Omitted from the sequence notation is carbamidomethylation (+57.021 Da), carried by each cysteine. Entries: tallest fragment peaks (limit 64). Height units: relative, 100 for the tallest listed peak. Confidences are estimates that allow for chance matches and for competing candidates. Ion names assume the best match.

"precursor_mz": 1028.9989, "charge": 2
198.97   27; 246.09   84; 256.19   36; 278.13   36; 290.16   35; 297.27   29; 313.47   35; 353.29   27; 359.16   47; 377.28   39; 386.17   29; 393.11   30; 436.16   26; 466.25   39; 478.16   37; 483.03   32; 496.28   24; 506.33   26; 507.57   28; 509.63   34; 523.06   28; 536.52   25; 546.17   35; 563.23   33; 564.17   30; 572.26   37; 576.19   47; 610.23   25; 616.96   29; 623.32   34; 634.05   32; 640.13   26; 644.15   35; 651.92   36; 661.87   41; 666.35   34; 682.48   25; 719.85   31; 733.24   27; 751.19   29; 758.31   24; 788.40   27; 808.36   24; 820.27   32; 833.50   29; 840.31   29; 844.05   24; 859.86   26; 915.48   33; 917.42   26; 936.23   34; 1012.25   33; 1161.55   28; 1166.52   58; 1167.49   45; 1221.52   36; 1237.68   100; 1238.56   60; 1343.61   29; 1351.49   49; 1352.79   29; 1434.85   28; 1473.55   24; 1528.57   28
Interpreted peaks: 1237.68: y10, 246.09: b2, 1238.56: y10 iso1, 1166.52: y9, 1167.49: y9 iso1, 377.28: y3, 290.16: y2, 563.23: y4, 820.27: b7, 393.11: b3
Proposed sequence: MNFQSVIATLNQFWSDR
Conf.: high, 90%
Mods: none
Elemental formula: C92H137N25O27S
Calculated monoisotopic mass: 2055.9836 Da
Bonds covered: 7 of 16
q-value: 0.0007
From protein: Glycine--tRNA ligase alpha subunit (glyQ, Q10XW9)
Protein positions: 1-17
Taxon: Trichodesmium erythraeum
Residues the ladder does not order: M1-N2, Q4-I7, T9-F13, D16-R17

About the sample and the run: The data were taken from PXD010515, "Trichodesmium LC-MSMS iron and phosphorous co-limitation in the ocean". Species of origin: Trichodesmium erythraeum IMS101. Sample details: strain: IMS101. Digestion of the proteins employed trypsin. The instrument used was Orbitrap Fusion. Expect fragment mass errors of up to 0.5 m/z.